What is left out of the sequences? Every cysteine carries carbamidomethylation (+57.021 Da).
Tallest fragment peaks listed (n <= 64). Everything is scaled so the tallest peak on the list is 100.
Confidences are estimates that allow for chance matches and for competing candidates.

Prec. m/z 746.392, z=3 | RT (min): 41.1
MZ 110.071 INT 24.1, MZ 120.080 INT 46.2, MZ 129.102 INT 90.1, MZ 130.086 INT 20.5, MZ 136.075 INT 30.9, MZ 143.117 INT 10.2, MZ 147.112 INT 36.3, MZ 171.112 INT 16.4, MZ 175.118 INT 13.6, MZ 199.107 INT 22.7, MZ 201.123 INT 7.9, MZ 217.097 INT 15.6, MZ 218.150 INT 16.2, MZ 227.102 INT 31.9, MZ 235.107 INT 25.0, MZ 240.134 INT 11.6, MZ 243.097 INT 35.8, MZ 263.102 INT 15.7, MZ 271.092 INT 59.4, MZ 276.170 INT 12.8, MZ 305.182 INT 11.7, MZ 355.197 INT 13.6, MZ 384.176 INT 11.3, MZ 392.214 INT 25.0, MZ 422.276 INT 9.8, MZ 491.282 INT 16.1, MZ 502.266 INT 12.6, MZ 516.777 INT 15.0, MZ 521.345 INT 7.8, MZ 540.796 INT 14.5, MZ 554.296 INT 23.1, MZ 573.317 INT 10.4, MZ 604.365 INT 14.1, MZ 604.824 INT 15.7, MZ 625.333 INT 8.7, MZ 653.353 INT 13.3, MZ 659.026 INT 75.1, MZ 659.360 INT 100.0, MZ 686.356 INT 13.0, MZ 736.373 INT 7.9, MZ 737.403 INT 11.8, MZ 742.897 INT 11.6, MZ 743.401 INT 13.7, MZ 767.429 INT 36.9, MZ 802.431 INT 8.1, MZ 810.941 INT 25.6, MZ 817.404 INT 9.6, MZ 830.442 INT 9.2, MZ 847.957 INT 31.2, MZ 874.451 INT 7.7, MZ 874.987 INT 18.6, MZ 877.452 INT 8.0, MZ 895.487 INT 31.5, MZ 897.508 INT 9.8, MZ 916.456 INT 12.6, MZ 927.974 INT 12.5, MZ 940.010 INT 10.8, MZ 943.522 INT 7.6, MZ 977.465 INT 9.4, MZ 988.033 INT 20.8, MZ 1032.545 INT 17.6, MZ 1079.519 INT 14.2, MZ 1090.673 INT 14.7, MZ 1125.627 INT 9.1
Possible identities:
  FDPEKFKAELHQYIVSSAK: 0.99
Elemental formula: C104H157N25O30
Theoretical neutral mass: 2236.1528 Da
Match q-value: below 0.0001
Neutral mass: 2236.154 Da
Residues whose order the peaks leave open: F1-D2, P3-E4, K7-E9
Explained peaks:
ion	m/z
immonium H	110.07
immonium F	120.08
y1-18	129.10
y1-17	130.09
immonium Y	136.08
y1	147.11
y2-17	201.12
y2	218.15
a2	235.11
b2	263.10
y3	305.18
int. PEK	355.20
y4	392.21
y5	491.28
int. PEKF	502.27
y9^2	516.78
y10^2	573.32
y6	604.37
y17^3	659.03
y17^3 13C	659.36
y13^2	737.40
y7	767.43
y14-17^2	802.43
y14^2	810.94
b13^2	817.40
b7-18	874.45
y15^2	874.99
y8	895.49
y17^2	988.03
y9	1032.55
Likely also present: VAAGLYYQAPFYK (2+), giving b2 171.11, y4 554.30, y5 625.33, y7 916.46, y8 1079.52

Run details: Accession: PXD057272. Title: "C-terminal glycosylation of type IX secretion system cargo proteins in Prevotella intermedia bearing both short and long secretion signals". Derived from Prevotella intermedia ATCC 25611 = DSM 20706. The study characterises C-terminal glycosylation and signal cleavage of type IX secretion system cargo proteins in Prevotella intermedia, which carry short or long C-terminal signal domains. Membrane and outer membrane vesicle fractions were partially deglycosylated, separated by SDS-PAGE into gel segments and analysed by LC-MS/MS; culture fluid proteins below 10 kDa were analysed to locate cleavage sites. Conditions of this sample: strain: ATCC 25611; medium: brain-heart infusion and tryptic soy broth with hemin, vitamin K and cysteine; time: 24 h growth. The protease used was trypsin. Acquisition was done on Orbitrap Fusion Lumos.